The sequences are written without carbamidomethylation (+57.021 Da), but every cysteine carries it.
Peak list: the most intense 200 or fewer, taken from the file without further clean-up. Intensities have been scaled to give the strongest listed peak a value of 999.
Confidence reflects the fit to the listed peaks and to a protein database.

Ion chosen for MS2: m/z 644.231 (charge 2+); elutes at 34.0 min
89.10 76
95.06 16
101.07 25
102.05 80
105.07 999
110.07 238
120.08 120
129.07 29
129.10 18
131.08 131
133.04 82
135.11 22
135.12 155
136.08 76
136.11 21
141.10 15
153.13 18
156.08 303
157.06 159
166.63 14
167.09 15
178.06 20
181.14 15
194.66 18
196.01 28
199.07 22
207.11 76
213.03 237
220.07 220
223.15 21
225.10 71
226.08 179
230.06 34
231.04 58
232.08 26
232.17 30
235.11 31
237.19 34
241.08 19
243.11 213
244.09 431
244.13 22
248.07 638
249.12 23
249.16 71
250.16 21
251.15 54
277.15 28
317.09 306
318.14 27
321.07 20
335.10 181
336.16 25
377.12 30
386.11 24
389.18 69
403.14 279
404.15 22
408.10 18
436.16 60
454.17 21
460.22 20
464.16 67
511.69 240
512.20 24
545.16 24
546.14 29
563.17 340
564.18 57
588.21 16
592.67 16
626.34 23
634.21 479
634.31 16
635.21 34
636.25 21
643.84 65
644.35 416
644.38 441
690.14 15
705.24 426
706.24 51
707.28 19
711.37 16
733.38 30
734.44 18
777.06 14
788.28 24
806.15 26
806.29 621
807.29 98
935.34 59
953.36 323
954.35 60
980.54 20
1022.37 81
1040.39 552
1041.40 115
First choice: SCSFTAACCSH
Confidence: high
Formula: C49H74N16O19S3
Monoisotopic mass: 1286.4478 Da
Backbone bonds with an ion: 9 of 10
Protein match: Ribonuclease inhibitor (RNH1, P13489)
Neutral mass: 1286.447 Da
Stretches of unproven order: S1-C2
Assignments: 248.07: b2 | 806.29: y7 | 1040.39: y9 | 634.21: y5 | 705.24: y6 | 563.17: y4 | 953.36: y8 | 317.09: b3-H2O | 156.08: y1 | 403.14: y3 | 511.69: y9-H2O++ | 110.07: immonium H | 220.07: a2 | 243.11: y2 | 335.10: b3 | 120.08: immonium F | 1041.40: y9 iso1 | 807.29: y7 iso1 | 133.04: immonium C(cam) | 207.11: int SF-CO | 225.10: y2-H2O | 464.16: b4-H2O | 564.18: y4 iso1 | 230.06: b2-H2O | 635.21: y5 iso1 | 235.11: int SF | 318.14: int SFT-H2O | 232.08: int AC | 336.16: int SFT | 788.28: y7-H2O | 512.20: y9-H2O++ iso1 | 545.16: y4-H2O | 249.12: int FT | 244.13: int TAA | 636.25: b6-H2O | 321.07: int CC | 707.28: b7-H2O | 408.10: int CCS

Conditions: The specimen is from Homo sapiens. Experimental condition: strain: HCA2-hTert; material: primary fibroblasts; genotype: ATG7 knockout; treatment: heavy SILAC labeling (13C6 Arg, 13C6 Lys); time: 4 days of labeling; medium: SILAC MEM with 15% dialyzed FBS; setting: confluent quiescent culture. Note that fragmentation was by HCD.